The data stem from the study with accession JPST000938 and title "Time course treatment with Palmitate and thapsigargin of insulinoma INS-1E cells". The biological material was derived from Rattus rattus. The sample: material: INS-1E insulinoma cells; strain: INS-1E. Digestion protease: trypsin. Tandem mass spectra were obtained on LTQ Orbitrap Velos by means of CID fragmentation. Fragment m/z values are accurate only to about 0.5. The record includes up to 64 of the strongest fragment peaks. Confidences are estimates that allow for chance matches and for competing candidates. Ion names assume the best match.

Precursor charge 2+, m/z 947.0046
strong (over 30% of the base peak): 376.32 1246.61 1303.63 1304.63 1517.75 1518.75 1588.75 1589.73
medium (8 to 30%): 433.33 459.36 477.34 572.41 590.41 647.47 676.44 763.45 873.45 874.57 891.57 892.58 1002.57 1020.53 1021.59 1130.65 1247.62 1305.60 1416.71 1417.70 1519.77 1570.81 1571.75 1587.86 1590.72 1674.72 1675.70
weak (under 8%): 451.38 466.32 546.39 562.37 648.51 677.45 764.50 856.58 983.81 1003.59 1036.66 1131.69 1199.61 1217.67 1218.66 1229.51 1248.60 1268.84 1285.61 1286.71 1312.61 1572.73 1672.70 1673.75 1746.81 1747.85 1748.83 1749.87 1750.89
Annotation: b1 = 376.32; b2-H2O = 459.36; y4 = 466.32; b2 = 477.34; b3-H2O = 572.41; b3 = 590.41; b4 = 647.47; b4 isotope = 648.51; y6 = 676.44; y6 isotope = 677.45; y7 = 763.45; y7 isotope = 764.50; b6-NH3 = 856.58; b6 or y8-H2O = 873.45; y8 = 891.57; y8 isotope = 892.58; b7 = 1002.57; y9 = 1020.53; y9 isotope = 1021.59; b8 = 1130.65; b9-H2O = 1199.61; b9 = 1217.67; b9 isotope = 1218.66; y11-NH3 = 1229.51; y11 = 1246.61; y11 isotope = 1247.62; y12-H2O = 1285.61; y12 = 1303.63; y12 isotope = 1304.63; y13 = 1416.71; y13 isotope = 1417.70; y14 = 1517.75; y14 isotope = 1518.75
Candidate: [iTRAQ8plex]-ATLGPEEQSPLGSFR
Match confidence: high
Other possibilities: none
Chemical formula: C76[13C]7H133N22[15N]O27 | Calculated monoisotopic mass: 1891.9946 Da | Error: +0.0 ppm | Share of listed intensity explained: 67% | Backbone bonds with an ion: 9 of 14 | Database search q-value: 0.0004 | Source protein: Transforming, acidic coiled-coil containing protein 2 (Tacc2, A0A0G2K598) | Precursor neutral mass: 1891.995 Da